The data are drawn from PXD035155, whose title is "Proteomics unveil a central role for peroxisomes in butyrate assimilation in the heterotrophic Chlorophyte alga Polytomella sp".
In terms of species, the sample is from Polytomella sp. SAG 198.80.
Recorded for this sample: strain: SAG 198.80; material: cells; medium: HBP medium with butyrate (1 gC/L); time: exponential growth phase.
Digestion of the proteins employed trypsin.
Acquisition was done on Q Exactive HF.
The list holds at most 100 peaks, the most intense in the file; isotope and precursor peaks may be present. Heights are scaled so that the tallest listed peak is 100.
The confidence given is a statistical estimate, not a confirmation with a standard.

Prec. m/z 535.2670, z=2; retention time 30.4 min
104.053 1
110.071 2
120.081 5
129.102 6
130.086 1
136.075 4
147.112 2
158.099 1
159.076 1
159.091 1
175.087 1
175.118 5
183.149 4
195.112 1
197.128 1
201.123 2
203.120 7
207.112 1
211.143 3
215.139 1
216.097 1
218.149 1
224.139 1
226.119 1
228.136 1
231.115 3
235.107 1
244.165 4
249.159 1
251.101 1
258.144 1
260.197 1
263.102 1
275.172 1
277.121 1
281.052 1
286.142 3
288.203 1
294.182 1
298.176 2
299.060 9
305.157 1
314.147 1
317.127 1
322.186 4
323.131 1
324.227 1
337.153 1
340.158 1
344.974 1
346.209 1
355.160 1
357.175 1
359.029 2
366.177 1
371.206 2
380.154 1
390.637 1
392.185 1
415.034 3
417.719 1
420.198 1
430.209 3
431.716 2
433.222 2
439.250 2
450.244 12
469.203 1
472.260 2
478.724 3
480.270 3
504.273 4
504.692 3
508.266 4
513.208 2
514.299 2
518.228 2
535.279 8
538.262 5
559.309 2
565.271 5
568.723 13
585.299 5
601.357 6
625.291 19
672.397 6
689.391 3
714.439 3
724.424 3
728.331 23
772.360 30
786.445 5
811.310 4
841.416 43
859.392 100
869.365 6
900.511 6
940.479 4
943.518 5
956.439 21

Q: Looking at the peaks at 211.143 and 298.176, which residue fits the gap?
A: The residue mass of serine (S) is 87.032, which matches the gap of 87.033.

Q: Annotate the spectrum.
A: 175.118 (y1); 322.186 (y2); 538.262 (y4); 625.291 (y5); 772.360 (y6); 859.392 (y7); 956.439 (y8); 478.724 (y8++); 211.143 (b2); 298.176 (b3); 305.157 (y2-NH3); 433.222 (y3-H2O); 183.149 (a2); 207.112 (internal SF-CO); 235.107 (internal SF); 120.081 (Imm-F)

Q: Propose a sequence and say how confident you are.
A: LPSFSSEFR
P(correct): 0.99

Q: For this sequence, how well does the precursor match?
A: That is an error of -4.3 ppm, since the calculated m/z is 535.2693.

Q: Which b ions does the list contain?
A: b2 and b3.